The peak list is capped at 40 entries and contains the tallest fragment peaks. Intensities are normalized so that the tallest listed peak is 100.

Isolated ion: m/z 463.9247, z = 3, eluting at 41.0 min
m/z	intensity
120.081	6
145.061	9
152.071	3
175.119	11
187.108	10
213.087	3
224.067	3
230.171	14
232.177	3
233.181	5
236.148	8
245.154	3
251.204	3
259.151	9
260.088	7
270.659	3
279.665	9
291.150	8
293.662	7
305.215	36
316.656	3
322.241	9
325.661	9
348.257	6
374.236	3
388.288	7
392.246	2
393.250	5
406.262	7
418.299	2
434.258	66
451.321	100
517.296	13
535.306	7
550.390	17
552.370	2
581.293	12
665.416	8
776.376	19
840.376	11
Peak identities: 451.321 -> y_1; 550.390 -> y_2; 665.416 -> y_3; 434.258 -> b_1; 581.293 -> b_2; 840.376 -> b_5; 517.296 -> b_2-CH4SO; 776.376 -> b_5-CH4SO; 406.262 -> a_1; 145.061 -> int(SG); 260.088 -> int(SGD); 305.215 -> tag ion
Best match: (+304.21)-EM(+15.99)SGDVK(+304.21)
Match confidence: secure
Modified residues: a TMTpro tag on the N-terminus, oxidation on M2 and a TMTpro tag on K7
Chemical formula: C46[13C]14H102N10[15N]4O20S
Matched intensity: 66%
Backbone bonds with an ion: 5 of 6
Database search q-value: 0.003
Precursor neutral mass: 1388.752 Da

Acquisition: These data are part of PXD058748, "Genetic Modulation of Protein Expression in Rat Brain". Biological source: Rattus norvegicus. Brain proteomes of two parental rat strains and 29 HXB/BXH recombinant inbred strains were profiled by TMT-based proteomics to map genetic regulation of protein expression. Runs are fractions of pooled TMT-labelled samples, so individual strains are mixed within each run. Experimental condition: material: whole brain. The proteins were cleaved with trypsin. Setup: Orbitrap Fusion, HCD.